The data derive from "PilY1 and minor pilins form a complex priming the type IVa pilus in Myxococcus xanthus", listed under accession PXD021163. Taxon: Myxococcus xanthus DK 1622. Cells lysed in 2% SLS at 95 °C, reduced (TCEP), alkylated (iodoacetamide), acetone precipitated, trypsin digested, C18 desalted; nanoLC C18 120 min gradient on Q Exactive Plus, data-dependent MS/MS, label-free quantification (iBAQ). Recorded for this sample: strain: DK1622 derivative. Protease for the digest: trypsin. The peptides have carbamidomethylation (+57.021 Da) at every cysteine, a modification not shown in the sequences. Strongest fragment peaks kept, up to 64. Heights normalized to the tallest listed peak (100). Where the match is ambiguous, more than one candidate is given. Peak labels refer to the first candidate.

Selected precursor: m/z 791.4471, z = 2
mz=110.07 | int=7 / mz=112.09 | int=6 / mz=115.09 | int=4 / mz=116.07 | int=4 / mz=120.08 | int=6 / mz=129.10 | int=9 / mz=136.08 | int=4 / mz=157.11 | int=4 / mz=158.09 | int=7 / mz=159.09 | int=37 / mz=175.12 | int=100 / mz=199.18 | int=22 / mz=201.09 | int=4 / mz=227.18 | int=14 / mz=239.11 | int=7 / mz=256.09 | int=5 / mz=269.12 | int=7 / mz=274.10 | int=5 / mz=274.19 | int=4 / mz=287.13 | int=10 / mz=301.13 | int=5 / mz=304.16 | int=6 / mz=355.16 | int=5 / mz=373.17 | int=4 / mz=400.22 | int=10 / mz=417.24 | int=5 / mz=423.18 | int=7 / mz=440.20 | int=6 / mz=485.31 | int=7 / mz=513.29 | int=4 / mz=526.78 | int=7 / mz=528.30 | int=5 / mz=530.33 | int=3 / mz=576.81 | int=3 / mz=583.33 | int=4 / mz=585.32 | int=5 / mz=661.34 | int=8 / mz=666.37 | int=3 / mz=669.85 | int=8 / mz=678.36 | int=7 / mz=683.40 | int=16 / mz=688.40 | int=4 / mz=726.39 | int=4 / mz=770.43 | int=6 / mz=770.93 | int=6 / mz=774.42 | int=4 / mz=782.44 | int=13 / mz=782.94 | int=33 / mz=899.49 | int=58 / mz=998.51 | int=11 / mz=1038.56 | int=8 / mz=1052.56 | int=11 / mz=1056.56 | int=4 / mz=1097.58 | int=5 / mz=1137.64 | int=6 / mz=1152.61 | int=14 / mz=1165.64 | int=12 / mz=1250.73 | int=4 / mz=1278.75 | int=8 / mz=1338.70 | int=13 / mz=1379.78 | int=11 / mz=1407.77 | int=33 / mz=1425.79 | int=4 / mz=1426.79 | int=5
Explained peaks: imm. R-NH3 = 112.09 | y1-H2O = 157.11 | y1-NH3 = 158.09 | imm. W = 159.09 | y1 = 175.12 | a2 = 199.18 | b2 = 227.18 | y2-NH3 = 287.13 | int WN = 301.13 | y2 = 304.16 | y3-NH3 = 400.22 | y3 = 417.24 | b9²⁺ = 526.78 | y9²⁺ = 528.30 | y4 = 530.33 | y10-NH3²⁺ = 576.81 | b10²⁺ = 583.33 | y10²⁺ = 585.32 | b5-NH3 = 666.37 | y11-NH3²⁺ = 669.85 | y11²⁺ = 678.36 | b5 = 683.40 | y6 = 688.40 | y12-NH3²⁺ = 726.39 | prec-H2O²⁺ = 782.44 | prec-NH3²⁺ = 782.94 | y8 = 899.49 | y9-NH3 = 1038.56 | b9 = 1052.56 | a10 = 1137.64 | y10-NH3 = 1152.61 | b10 = 1165.64 | y11-NH3 = 1338.70 | a12 = 1379.78 | b12 = 1407.77
Shortlist:
- ILWNRPNSALLER | firm, 99%
Modified residues: none | Mass error: +0.6 ppm | Backbone bonds with an ion: 9 of 12 | From protein: Tryptophan halogenase (MXAN_1285, Q1DCT1) | Position in protein: 557-569 | Taxon: Myxococcus xanthus | Order not shown by the fragments: P6-N7, S8-A9